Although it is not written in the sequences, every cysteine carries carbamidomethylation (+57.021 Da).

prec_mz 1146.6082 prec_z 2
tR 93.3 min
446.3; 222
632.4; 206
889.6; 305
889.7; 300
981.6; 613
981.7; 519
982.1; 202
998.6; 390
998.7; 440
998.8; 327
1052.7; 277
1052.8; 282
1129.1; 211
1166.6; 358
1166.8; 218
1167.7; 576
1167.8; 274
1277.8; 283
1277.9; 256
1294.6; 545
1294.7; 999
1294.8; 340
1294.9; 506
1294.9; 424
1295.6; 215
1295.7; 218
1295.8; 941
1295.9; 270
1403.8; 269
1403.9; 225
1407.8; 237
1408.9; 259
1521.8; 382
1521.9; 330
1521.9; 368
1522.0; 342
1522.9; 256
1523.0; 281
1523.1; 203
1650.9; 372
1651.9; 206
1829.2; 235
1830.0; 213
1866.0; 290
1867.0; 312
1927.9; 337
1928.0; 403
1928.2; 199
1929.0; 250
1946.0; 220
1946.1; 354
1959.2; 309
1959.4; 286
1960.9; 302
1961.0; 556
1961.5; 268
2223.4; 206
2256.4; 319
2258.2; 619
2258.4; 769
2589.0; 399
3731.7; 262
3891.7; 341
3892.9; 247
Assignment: TLVLNTENIQNYEQSVVLSK 99%
Mods: none
Calculated mass: 2291.2009 Da
Error: +0.4 ppm
Explained intensity: 32%
Backbone bonds with an ion: 11 of 19
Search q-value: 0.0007
From protein: Small ribosomal subunit protein bS6 (rpsF, Q6MUK4)
Location: 86-105
Precursor neutral mass: 2291.202 Da
Peak annotations:
y4	446.3
y6 +SV	632.4
y8 +EQ	889.6
y9 +Y	1052.8
y10 +N	1166.6
y11 +Q	1294.7
y12 +I	1407.8
y13 +N	1521.8
y14 +E	1650.9
y16 +NT	1866.0
b9	998.7
b12 +QNY	1403.8
b17	1946.1
y11-NH3	1277.8
b9-NH3	981.6
b16-H2O	1829.2
b17-H2O	1928.0
y12 13C	1408.9
y14 13C	1651.9
y16 13C	1867.0

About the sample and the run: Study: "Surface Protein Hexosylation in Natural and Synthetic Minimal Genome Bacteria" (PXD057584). Species in the dataset: Mycoplasmoides genitalium G37 and Mycoplasma mycoides subsp. capri str. GM12. Conditions of this sample: strain: JCVI-Syn3A; material: membrane-enriched cell fraction; genotype: synthetic minimal genome; medium: SP4 medium with 3 mg/mL maltose; time: stationary phase; extract: trypsin/Lys-C digest, C18 cleanup. Digested with trypsin. Data acquired on LTQ Orbitrap Velos Pro. Fragment tolerance: 0.5 m/z.